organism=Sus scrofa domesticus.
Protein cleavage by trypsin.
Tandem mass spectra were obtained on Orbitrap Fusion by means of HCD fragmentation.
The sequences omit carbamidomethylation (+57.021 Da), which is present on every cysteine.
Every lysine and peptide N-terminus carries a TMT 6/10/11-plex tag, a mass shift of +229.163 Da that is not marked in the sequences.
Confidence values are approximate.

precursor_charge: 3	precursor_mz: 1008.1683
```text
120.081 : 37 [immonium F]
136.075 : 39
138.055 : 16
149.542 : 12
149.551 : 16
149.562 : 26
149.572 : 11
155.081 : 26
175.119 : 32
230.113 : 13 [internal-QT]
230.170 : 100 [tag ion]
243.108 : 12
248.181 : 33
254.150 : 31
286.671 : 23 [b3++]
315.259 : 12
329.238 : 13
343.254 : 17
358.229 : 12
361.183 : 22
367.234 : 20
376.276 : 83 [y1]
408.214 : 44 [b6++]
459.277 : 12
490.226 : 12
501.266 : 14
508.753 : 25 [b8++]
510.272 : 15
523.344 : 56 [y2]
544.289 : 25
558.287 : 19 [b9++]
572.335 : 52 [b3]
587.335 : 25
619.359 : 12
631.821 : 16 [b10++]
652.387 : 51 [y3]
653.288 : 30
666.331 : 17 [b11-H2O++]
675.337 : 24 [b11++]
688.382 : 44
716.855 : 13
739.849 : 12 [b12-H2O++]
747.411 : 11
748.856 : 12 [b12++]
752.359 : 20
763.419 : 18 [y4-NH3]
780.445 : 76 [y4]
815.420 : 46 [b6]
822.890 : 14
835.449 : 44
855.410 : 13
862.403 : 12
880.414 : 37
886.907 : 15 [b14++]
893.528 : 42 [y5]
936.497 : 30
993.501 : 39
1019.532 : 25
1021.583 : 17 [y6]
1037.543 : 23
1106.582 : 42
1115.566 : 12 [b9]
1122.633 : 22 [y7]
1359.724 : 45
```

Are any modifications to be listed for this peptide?
Yes, this peptide has deamidation on N6 and oxidation on M12.

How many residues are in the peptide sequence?
A total of 22 residues.

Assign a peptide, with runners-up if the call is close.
{"RADGAN(+0.98)SNVFSM(+15.99)FEQTQIQEFK": "98%"}

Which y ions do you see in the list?
y1, y2, y3, y4, y5, y6 and y7.

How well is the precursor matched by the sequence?
The m/z should be 1008.1709 in theory, so the error is -2.5 ppm.